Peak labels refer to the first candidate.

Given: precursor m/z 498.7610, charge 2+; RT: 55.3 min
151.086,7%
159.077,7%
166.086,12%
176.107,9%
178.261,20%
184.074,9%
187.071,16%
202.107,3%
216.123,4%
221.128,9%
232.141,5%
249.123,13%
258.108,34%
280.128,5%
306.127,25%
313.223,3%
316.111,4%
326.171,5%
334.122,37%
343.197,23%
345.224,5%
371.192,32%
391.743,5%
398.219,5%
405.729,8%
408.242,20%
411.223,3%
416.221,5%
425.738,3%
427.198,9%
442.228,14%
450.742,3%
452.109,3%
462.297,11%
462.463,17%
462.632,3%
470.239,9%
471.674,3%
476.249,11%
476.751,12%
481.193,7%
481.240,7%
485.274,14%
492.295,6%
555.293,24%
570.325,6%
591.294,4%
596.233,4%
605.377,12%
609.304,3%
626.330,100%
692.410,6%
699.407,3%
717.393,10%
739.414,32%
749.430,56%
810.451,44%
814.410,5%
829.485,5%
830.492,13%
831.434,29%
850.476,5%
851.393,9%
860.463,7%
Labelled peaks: a2+ = 159.08, y1+ = 166.09, b2+ = 187.07, b3+ = 258.11, y2+ = 280.13, int IAK = 313.22, a4+ = 343.20, b4+ = 371.19, y7++ = 405.73, b8++ = 416.22, y3+ = 427.20, b5+ = 442.23, y4+ = 555.29, b6+ = 570.33, y5-NH3+ = 609.30, y5+ = 626.33, b7+ = 717.39, y6+ = 739.41, y7+ = 810.45, b8-NH3+ = 814.41, b8+ = 831.43
Proposed peptide: GEAIAKFNF
ID confidence: 99%
Modified residues: none | Chemical formula: C47H69N11O13 | Calculated mass: 995.5076 Da | Precursor error: -0.2 ppm | Source protein: Sorbin and SH3 domain-containing protein 1 (SORBS1, Q9BX66) | Organism: Homo sapiens | Residues whose order the peaks leave open: G1-E2
Another precursor seems to contribute: FTGSIFIGR (2+), giving y2+ = 232.14, b2+ = 249.12, y3+ = 345.22, y4+ = 492.30, y5+ = 605.38, y6+ = 692.41, y7+ = 749.43, y8+ = 850.48

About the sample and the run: The sample comes from Homo sapiens. Experimental condition: material: brain tumor tissue; clinical group: medulloblastoma; extract: HLA class I immunoprecipitation (W6/32). Prep note: protease digestion skipped. Spectra from Orbitrap Fusion Lumos, fragmentation method CID.